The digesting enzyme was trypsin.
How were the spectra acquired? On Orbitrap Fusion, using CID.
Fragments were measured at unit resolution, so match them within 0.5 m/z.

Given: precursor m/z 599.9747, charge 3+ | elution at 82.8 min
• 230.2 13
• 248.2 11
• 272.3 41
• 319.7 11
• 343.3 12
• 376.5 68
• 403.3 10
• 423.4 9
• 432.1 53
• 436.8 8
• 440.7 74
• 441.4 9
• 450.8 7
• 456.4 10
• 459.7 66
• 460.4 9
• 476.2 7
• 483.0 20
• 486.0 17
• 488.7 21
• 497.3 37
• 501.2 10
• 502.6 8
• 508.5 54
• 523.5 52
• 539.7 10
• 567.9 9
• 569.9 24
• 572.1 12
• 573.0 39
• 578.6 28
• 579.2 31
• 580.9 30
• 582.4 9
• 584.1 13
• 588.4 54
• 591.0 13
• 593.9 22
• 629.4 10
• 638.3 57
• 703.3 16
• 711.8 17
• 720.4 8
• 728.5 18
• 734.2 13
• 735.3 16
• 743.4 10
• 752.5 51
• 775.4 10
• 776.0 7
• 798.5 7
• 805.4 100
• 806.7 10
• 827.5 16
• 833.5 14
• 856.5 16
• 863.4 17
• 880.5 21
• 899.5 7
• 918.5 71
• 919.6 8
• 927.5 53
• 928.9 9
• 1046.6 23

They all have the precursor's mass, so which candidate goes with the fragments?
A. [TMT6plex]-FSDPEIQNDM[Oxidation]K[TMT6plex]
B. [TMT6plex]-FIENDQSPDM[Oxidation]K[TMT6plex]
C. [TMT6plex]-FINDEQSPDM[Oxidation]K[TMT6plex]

The answer is A. Number of matched b and y ions: 13 for A, 7 for B and 7 for C.

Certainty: confident
What each peak is: 376.5: y1+ | 523.5: y2+ | 638.3: y3+ | 319.7: y3++ | 752.5: y4+ | 880.5: y5+ | 440.7: y5++ | 497.3: y6++ | 579.2: b3+ | 805.4: b5+ | 403.3: b5++ | 918.5: b6+ | 459.7: b6++ | 1046.6: b7+ | 580.9: b8++ | 735.3: y4-NH3+ | 450.8: b6-H2O++ | 629.4: b9-H2O++ | 711.8: b10++ or y10++ | 919.6: b6+ isotope